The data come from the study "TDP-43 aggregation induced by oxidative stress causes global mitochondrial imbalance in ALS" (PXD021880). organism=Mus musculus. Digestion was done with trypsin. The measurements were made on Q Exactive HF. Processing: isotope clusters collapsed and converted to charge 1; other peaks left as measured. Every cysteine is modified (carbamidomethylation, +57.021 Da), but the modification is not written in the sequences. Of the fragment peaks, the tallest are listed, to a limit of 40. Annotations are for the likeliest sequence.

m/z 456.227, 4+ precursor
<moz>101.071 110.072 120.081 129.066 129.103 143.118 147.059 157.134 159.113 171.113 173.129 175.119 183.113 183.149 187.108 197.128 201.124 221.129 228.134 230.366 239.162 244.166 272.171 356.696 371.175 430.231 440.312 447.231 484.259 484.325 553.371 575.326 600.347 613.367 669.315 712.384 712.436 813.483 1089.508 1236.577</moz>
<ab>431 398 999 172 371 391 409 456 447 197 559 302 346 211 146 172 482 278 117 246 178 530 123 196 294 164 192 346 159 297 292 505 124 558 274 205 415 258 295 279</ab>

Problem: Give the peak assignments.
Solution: 120.08 (immonium F) | 575.33 (y5) | 101.07 (a2) | 110.07 (immonium H) | 447.23 (y4) | 175.12 (y1) | 1089.51 (y9) | 1236.58 (y10) | 669.32 (y11 2+) | 712.38 (y6) | 356.70 (y6 2+) | 129.07 (b2) | 430.23 (y7 2+) | 228.13 (b3)

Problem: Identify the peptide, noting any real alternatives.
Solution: GAVASVTFDDFHKNSAR (prob. 0.99)

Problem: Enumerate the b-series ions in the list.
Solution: b2 and b3.